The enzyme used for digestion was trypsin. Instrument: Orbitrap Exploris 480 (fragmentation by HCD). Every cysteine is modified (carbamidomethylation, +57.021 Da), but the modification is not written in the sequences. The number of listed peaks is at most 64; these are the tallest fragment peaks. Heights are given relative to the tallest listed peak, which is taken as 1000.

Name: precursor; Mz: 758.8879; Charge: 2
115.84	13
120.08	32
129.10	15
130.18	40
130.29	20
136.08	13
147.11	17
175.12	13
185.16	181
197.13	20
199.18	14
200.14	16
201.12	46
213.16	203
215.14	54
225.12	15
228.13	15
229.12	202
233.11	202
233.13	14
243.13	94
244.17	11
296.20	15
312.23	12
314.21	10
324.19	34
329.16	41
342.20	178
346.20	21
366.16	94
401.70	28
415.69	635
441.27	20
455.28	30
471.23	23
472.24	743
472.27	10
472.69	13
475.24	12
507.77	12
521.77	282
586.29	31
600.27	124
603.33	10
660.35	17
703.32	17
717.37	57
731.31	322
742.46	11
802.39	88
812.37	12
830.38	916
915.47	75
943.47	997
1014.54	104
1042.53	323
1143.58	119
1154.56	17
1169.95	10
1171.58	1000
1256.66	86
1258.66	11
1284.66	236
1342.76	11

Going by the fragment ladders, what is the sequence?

Given a precursor m/z of 758.8879 and a charge of 2+, the neutral mass equals 1515.761 Da.

In the y series, reading runs from the C-terminus and begins at water plus a proton (19.018):
y2 233.11: +214.09 = a gap that fits D + V (order open)
y3 346.20: +113.09 = L/I
y4 475.24: +129.04 = E
Step from the final y ion to the whole peptide (MH+): 1041.53 = an open gap

Here is the b series, read from the N-terminus and starting from a proton (1.007):
b ion 329.16: +328.15 = an open gap
b ion 471.23: +142.07 = a mass that would fit A + A
b ion 600.27: +129.04 = E
b ion 731.31: +131.04 = M
b ion 830.38: +99.07 = V
b ion 943.47: +113.09 = L/I
b ion 1042.53: +99.06 = V
b ion 1171.58: +129.05 = E
b ion 1284.66: +113.08 = L/I
Interval from the last b ion to the full peptide (MH+ less H2O): 214.10 = a gap that fits D + V (order open)

Sequence with mass gaps: {328.15}{142.07}EMVLVEL{214.09}. L stands for leucine or isoleucine, which have the same mass.

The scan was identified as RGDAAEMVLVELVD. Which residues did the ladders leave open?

328.15 = RGD (calculated 328.150)
142.07 = AA (calculated 142.074)
214.09 = VD (calculated 214.095)
The peptide's calculated mass is 1515.760 Da.

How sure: confident
Interpreted peaks: 233.11 y2 | 346.20 y3 | 475.24 y4 | 329.16 b3 | 471.23 b5 | 600.27 b6 | 731.31 b7 | 366.16 b7++ | 830.38 b8 | 415.69 b8++ | 943.47 b9 | 472.24 b9++ | 1042.53 b10 | 521.77 b10++ | 1171.58 b11 | 586.29 b11++ | 1284.66 b12 | 812.37 b8-H2O | 1154.56 b11-NH3 | 703.32 a7 | 802.39 a8 | 915.47 a9 | 1014.54 a10 | 1143.58 a11 | 1256.66 a12 | 185.16 internal VL-CO | 201.12 internal VE-CO | 213.16 internal VL | 215.14 internal EL-CO | 225.12 internal EL-H2O | 229.12 internal VE | 243.13 internal EL | 312.23 internal VLV | 324.19 internal LVE-H2O | 342.20 internal LVE | 441.27 internal VLVE | 455.28 internal LVEL